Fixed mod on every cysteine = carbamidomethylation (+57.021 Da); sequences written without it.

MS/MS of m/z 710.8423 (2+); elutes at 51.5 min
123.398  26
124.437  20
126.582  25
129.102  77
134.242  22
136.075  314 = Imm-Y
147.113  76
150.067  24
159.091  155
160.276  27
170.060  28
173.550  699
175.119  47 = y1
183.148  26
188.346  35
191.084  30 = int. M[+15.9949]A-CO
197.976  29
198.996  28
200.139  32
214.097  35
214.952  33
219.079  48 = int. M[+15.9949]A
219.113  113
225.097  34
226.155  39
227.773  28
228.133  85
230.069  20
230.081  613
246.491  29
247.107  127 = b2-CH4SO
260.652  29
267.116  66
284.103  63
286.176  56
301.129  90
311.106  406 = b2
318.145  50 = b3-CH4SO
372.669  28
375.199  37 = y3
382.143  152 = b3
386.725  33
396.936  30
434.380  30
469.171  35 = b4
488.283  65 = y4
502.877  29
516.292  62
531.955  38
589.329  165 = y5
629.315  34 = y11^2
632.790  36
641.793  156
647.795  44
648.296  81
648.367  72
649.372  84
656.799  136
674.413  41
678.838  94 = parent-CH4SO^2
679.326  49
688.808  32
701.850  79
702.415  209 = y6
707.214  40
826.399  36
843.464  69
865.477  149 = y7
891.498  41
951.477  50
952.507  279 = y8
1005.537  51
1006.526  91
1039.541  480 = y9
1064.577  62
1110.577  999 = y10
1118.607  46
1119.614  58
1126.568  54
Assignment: YM[+15.9949]ASSYLTLT[+27.9949]AR
Estimated probability: 0.85
Mods: oxidation on M2 and formylation on T10 | Elemental formula: C62H97N15O21S | Calculated monoisotopic mass: 1419.6704 Da | Error: -0.3 ppm | Bond coverage: 10 of 11 | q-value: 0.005 | Order not shown by the fragments: T10-A11

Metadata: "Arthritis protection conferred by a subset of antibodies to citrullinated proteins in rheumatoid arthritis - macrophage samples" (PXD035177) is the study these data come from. Organism(s): Mus musculus. The study tests whether monoclonal anti-citrullinated protein antibodies from rheumatoid arthritis patients are pathogenic or protective in mouse arthritis models. For this dataset, proteins from LPS-stimulated mouse macrophages were immunoprecipitated with biotinylated monoclonal antibodies (E4, the L2 antibody and the E4 mutant) to compare which proteins each antibody binds. Sample details: material: macrophage protein extract; treatment: LPS stimulation overnight; dose: 500 ng/ml LPS; extract: immunoprecipitation with biotinylated monoclonal antibody. Proteins were subjected to digestion with trypsin. Spectra from Orbitrap Fusion Lumos, fragmentation method HCD.